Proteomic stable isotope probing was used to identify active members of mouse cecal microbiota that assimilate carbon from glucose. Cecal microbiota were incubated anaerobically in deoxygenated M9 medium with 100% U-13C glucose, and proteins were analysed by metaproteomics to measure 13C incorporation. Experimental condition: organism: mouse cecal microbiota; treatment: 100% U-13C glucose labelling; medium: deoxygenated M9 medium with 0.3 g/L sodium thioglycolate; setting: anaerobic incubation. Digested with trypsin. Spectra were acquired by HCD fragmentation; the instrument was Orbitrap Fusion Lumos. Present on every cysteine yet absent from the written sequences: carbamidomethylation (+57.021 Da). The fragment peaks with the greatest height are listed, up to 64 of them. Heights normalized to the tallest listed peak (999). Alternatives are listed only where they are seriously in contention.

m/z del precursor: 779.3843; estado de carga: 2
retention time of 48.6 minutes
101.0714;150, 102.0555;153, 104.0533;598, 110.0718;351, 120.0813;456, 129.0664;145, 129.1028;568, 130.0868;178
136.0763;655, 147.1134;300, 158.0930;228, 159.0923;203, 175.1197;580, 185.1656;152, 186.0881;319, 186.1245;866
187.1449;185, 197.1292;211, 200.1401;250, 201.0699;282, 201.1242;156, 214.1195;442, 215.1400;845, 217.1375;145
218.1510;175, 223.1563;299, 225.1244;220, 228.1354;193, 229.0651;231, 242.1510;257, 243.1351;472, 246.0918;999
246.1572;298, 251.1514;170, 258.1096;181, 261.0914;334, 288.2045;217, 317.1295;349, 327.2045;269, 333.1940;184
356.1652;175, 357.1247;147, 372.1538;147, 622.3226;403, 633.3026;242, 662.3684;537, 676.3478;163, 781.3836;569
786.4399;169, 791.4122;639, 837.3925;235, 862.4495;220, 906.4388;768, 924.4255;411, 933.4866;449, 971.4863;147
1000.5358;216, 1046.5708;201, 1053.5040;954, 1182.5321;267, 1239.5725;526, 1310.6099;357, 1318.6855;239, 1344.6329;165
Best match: NVIMETFTPTYNK 0.90
Explained intensity: 23% | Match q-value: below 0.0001 | Measured neutral mass: 1556.754 Da
Peak labels: 102.0555 Imm-E, 104.0533 Imm-M, 120.0813 Imm-F, 129.1028 y1-18, 130.0868 y1-17, 136.0763 Imm-Y, 147.1134 y1, 186.1245 a2, 214.1195 b2, 327.2045 b3, 622.3226 y5, 971.4863 y8